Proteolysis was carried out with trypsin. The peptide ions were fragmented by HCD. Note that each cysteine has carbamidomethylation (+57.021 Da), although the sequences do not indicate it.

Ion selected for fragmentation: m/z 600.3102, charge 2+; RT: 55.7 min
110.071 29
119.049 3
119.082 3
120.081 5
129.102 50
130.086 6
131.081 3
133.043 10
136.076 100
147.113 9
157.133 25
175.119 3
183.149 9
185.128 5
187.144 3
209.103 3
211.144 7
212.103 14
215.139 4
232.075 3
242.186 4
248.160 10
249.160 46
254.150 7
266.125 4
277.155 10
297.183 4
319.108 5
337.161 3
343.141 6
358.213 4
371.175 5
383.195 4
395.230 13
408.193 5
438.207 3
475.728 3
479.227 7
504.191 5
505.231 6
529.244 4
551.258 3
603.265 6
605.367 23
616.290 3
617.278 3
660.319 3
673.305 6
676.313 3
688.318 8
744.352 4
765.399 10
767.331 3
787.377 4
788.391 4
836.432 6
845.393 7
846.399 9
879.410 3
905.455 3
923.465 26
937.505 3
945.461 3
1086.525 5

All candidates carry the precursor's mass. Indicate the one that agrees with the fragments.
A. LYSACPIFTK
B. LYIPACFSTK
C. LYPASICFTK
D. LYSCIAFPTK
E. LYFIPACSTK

Option A. The number of matched b and y ions is 10 for A, 5 for B, 6 for C, 6 for D and 5 for E.

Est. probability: 0.99
Fragment matches: imm Y at 136.076, y1-H2O+ at 129.102, a2+ at 249.160, y8+ at 923.465, y5+ at 605.367, y3+ at 395.230, y2+ at 248.160, imm C(cam) at 133.043, y6+ at 765.399, b2+ at 277.155, internal PI-CO at 183.149, y1+ at 147.113, internal PI at 211.144, y7+ at 836.432, y1-NH3+ at 130.086, internal CPI at 371.175, y9+ at 1086.525, internal SAC at 319.108, imm F at 120.081, b7-H2O+ at 787.377, internal PIF at 358.213, y6++ at 383.195, y8-H2O+ at 905.455, internal AC at 232.075